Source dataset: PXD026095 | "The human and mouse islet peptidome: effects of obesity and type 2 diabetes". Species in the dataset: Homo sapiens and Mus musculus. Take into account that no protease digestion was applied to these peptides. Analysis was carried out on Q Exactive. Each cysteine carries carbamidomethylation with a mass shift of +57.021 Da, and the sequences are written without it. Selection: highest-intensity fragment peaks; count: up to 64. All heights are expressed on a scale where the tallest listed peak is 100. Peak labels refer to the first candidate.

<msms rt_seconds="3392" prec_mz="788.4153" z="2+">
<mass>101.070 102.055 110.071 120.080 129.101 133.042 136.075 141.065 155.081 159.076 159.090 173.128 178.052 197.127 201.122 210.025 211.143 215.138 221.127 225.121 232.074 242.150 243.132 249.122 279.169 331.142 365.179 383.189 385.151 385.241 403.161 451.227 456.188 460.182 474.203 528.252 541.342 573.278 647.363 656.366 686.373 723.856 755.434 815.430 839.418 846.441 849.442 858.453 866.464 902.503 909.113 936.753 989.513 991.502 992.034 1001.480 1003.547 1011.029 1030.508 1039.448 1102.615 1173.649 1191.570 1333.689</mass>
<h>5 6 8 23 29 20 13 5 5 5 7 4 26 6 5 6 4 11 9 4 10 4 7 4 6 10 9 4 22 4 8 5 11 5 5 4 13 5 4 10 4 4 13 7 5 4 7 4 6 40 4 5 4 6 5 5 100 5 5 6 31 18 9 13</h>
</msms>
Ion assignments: 385.241 (y4), 541.342 (y5), 656.366 (y6), 755.434 (y7), 902.503 (y8), 1003.547 (y9), 1102.615 (y10), 1173.649 (y11), 1333.689 (y12), 243.132 (b2), 403.161 (b3), 474.203 (b4), 1191.570 (b10), 225.121 (b2-H2O), 385.151 (b3-H2O), 456.188 (b4-H2O), 102.055 (a1), 215.138 (a2), 173.128 (internal VT-CO), 197.127 (internal PV), 201.122 (internal VT), 221.127 (internal TF-CO), 232.074 (internal CA), 249.122 (internal TF), 331.142 (internal CAV), 120.080 (Imm-F), 133.042 (Imm-C(cam))
Plausible peptides:
1. ELCAVTFVDRPVIG: secure, 99%
Chemical formula: C70H114N18O21S; Monoisotopic mass: 1574.8127 Da; Precursor mass error: +2.1 ppm; Source protein: Beta-galactosidase (GLB1, P16278); Organism: Homo sapiens; Precursor neutral mass: 1574.816 Da; Residues whose order the peaks leave open: E1-L2, P11-G14